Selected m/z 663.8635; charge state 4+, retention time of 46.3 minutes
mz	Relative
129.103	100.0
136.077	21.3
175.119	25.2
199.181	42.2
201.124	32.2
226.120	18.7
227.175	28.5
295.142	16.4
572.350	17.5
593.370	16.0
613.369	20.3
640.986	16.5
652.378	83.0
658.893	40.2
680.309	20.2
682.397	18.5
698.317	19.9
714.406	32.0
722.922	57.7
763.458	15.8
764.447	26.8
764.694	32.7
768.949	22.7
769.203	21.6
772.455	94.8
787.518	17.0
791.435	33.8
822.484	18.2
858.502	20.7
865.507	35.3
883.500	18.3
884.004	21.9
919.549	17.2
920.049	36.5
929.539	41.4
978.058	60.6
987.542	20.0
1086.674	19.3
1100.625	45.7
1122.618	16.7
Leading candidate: TGSAFYAPGASVVQMVEAVLKDKKR (good)
PTMs: none | Elemental formula: C118H194N32O35S | Calculated monoisotopic mass: 2651.4105 Da | Matched intensity: 49% | Cleavages seen: 10 of 24 | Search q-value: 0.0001 | Neutral mass: 2651.425 Da | Residues the ladder does not order: T1-A7, G9-A10, S11-V12, E17-V19, L20-K24
Peak labels:
ion	m/z
y13++	772.455
y18+++	652.378
y18++	978.058
y12++	722.922
y17++	929.539
y11++	658.893
y15++	865.507
y12-NH3++	714.406
y1+	175.119
imm(Y)	136.077
b7-H2O+	680.309
b7+	698.317
y9+	1086.674
int. APG	226.120
y6+	787.518
y10++	593.370
y13-H2O++	763.458

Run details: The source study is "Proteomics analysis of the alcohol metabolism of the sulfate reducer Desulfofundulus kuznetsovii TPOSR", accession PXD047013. Source species: Desulfofundulus sp. TPOSR. The sample: strain: TPOSR (DSM 110707); genome: GCF_011393055.1; material: cells; treatment: lactate (20 mM) as electron donor; time: mid-exponential phase. Protease for the digest: trypsin. Tandem mass spectra were obtained on Orbitrap Exploris 480 by means of HCD fragmentation.